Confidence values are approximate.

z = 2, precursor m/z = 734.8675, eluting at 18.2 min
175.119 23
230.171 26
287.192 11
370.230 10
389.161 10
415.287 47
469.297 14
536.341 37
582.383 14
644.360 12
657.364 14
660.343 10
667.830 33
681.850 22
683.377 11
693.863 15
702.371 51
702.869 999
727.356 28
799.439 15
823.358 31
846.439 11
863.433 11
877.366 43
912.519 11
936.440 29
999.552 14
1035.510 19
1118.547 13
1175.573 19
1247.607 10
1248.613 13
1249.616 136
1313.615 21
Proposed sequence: (+229.16)-GM(+15.99)VLGC(+57.02)LSC(+57.02)AR - 0.90
Chemical formula: C56[13C]4H106N17[15N]O18S3; Bonds covered: 6 of 10; Organism: Chlamydomonas reinhardtii; Precursor neutral mass: 1467.720 Da; Residues the ladder does not order: G5-C6, L7-A10
Peaks accounted for: 702.869 is precursor-CH4SO++, 823.358 is y7+, 936.440 is y8+, 230.171 is cleaved tag, 175.119 is y1+, 1035.510 is y9+, 799.439 is b6-CH4SO+, 582.383 is b4-CH4SO+, 469.297 is b3-CH4SO+, 999.552 is b8-CH4SO+, 1118.547 is y10-CH4SO+, 287.192 is b1+, 912.519 is b7-CH4SO+, 863.433 is b6+, 370.230 is b2-CH4SO+, 389.161 is y3-NH3+

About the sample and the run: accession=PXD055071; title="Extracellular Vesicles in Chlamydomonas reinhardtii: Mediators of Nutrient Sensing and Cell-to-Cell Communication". organism=Chlamydomonas reinhardtii. Recorded for this sample: material: extracellular vesicles from culture medium. Digest: trypsin. Precursors were fragmented using HCD; instrument: Orbitrap Fusion.